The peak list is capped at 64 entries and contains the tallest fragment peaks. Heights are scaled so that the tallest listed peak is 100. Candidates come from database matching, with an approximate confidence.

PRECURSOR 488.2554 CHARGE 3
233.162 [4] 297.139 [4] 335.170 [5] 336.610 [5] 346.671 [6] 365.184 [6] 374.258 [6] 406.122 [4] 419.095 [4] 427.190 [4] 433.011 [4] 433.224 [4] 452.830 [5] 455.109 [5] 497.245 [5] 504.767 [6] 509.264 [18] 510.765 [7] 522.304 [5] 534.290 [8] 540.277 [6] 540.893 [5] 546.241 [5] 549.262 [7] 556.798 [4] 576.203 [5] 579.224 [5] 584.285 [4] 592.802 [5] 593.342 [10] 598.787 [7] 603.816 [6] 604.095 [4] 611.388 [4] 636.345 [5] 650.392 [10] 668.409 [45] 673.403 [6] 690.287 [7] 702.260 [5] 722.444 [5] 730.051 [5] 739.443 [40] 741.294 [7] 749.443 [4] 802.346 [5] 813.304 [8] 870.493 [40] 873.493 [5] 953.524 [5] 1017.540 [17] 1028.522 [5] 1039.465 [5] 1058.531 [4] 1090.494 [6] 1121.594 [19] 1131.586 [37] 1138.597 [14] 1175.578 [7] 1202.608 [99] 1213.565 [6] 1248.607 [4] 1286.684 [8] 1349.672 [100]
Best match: LFANM(ox)MAGHTLLK
Estimated probability: 0.98
Also possible: nothing close
Elemental formula: C65H107N17O17S2; Theoretical neutral mass: 1461.7472 Da; Precursor error: -2.0 ppm; Intensity explained: 59%; Bond coverage: 9 of 12; Protein match: ATP synthase subunit a (atp6, A0A222AK73); Protein positions: 167-179; Order not shown by the fragments: H9-T10, L11-K13
Ions assigned: 611.388 (y5) | 668.409 (y6) | 739.443 (y7) | 870.493 (y8) | 1017.540 (y9) | 509.264 (y9++) | 1131.586 (y10) | 1202.608 (y11) | 1349.672 (y12) | 1090.494 (b10) | 650.392 (y6-H2O) | 953.524 (y9-CH4SO) | 592.802 (y11-H2O++) | 233.162 (a2)

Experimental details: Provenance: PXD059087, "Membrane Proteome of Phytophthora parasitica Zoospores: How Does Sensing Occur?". Taxon: Phytophthora nicotianae. Sample conditions: material: zoospore flagella membrane fraction; time: zoospore stage; medium: V8 liquid medium, then 2% water agar for 7 days, zoospores released in water; extract: membrane-enriched (Mem-PER), SDS-PAGE gel band in-gel tryptic digest. The sample was digested using trypsin. The measurements were made on timsTOF Pro.